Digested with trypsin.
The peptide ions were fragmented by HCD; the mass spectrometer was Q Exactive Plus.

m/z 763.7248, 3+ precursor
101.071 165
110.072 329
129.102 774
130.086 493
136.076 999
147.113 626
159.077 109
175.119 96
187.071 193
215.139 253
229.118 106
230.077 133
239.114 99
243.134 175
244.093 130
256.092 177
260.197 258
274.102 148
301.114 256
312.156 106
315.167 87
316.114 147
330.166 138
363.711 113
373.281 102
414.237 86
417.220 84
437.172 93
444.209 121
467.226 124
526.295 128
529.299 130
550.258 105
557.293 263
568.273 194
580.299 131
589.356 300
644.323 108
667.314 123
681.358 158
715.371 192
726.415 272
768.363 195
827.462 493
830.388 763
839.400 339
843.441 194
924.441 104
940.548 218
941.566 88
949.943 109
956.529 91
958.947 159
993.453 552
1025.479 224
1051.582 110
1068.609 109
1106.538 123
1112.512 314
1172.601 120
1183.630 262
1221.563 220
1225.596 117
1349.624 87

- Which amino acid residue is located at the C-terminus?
  K, lysine.

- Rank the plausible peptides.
  KGEEISADYLDQLTHSELLK
Estimated confidence: firm
Could also be: none found

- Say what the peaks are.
  101.071 immonium Q, 110.072 immonium H, 129.102 y1-H2O, 130.086 y1-NH3, 136.076 immonium Y, 147.113 y1, 159.077 int(SA), 187.071 int(GE), 215.139 int(LT), 229.118 int(LD), 239.114 int(TH), 243.134 int(EI), 244.093 int(DQ), 256.092 int(SAD-H2O), 260.197 y2, 274.102 int(SAD), 312.156 int(EIS-H2O), 315.167 b3, 316.114 int(GEE), 330.166 int(EIS), 363.711 y6++, 373.281 y3, 414.237 y7++, 444.209 b4, 467.226 int(HSEL), 526.295 y9-NH3++, 529.299 a5, 557.293 b5, 589.356 y5, 644.323 b6, 726.415 y6, 827.462 y7, 830.388 b8, 940.548 y8, 949.943 b17-H2O++, 958.947 b17++, 993.453 b9, 1051.582 y9-NH3, 1068.609 y9, 1106.538 b10, 1183.630 y10, 1221.563 b11, 1349.624 b12

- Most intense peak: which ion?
  The peak at m/z 136.076 is assigned to immonium Y, which represents the immonium ion of tyrosine.

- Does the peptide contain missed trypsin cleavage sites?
  Yes; the enzyme missed 1, after K1.